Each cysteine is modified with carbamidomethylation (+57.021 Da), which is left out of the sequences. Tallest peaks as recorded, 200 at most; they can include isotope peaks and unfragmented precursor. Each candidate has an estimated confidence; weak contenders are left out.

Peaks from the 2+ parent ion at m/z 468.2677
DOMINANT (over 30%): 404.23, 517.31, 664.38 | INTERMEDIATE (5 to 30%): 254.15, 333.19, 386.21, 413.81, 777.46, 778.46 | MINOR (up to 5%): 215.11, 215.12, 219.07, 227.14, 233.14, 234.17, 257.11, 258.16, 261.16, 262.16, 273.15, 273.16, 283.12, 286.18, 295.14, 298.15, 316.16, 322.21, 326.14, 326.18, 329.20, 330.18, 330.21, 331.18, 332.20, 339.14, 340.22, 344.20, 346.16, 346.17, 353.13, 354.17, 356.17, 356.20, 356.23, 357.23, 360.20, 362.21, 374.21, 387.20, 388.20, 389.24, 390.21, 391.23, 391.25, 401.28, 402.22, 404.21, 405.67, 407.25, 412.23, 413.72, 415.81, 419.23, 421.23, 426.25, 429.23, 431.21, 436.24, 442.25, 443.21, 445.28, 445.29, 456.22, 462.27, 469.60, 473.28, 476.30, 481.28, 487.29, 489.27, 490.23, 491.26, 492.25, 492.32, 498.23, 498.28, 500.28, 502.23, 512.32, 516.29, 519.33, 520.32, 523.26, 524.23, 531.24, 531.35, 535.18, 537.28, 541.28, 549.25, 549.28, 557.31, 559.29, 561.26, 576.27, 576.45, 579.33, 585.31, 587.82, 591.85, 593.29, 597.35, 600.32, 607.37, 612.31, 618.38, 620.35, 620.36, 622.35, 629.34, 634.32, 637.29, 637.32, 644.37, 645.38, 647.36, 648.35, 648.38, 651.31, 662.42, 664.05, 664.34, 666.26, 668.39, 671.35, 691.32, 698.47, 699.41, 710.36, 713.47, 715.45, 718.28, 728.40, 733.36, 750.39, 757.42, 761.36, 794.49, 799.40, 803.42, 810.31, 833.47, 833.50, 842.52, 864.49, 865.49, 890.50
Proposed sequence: ASLFLATGR (0.99)
Modifications: none
Calculated monoisotopic mass: 934.5236 Da
Mass error: -3.0 ppm
Backbone bonds with an ion: 6 of 8
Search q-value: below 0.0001
Protein's organism: Caulobacter vibrioides
Neutral mass: 934.521 Da
Ion assignments:
y2-NH3	215.11
b3-H2O	254.15
internal LF	261.16
internal LAT	286.18
y3-NH3	316.16
internal FLA	332.20
y3	333.19
y4-H2O	386.21
y4-NH3	387.20
y7²⁺	389.24
a4	391.23
y4	404.23
b4	419.23
internal LFLA	445.28
y5-NH3	500.28
y5	517.31
y6-NH3	647.36
y6	664.38
y7	777.46
y7 iso1	778.46
y8	864.49
y8 iso1	865.49

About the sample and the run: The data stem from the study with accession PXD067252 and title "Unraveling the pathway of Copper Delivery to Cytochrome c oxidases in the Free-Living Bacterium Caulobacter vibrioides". Sample source (organism): Caulobacter vibrioides NA1000. Sample conditions: strain: NA1000; material: whole cells. The protease here was trypsin. Instrument used: timsTOF Pro.